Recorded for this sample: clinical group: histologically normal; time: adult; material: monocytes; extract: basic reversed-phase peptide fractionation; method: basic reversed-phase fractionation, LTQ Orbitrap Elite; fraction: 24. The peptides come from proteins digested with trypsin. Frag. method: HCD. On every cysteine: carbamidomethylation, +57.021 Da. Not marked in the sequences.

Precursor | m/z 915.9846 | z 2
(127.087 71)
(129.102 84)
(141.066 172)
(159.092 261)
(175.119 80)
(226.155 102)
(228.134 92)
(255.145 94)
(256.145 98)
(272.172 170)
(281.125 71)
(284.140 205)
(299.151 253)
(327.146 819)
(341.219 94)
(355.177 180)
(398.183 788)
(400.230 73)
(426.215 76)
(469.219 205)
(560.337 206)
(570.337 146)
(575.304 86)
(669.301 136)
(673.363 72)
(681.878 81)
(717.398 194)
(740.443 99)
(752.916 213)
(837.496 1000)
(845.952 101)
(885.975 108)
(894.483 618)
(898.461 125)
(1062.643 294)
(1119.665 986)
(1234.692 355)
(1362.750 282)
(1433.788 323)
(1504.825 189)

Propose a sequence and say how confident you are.
[Carbamyl]-PWAAQDGPKPGLGLQPR, probability 0.99

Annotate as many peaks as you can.
b1	141.066
Imm-W	159.092
y1	175.119
internal PK	226.155
internal GLG	228.134
y2-NH3	255.145
y2	272.172
a2	299.151
b2	327.146
internal GLGL	341.219
b3	398.183
y3	400.230
b4	469.219
y11++	560.337
y5	570.337
y13-NH3++	673.363
y13++	681.878
y14++	717.398
y7	740.443
y15++	752.916
y8	837.496
y16++	845.952
y10	1062.643
y11	1119.665
y12	1234.692
y13	1362.750
y14	1433.788
y15	1504.825

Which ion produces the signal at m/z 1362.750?
The peak at m/z 1362.750 belongs to y13, i.e. the last 13 residues (QDGPKPGLGLQPR), charge 1+.

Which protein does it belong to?
Leucine-rich repeat-containing protein 25 (LRRC25, Q8N386), residues 204 to 220.

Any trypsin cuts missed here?
None were missed.

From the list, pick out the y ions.
y1, y2, y3, y5, y7, y8, y10, y11, y12, y13, y14, y15 and y16.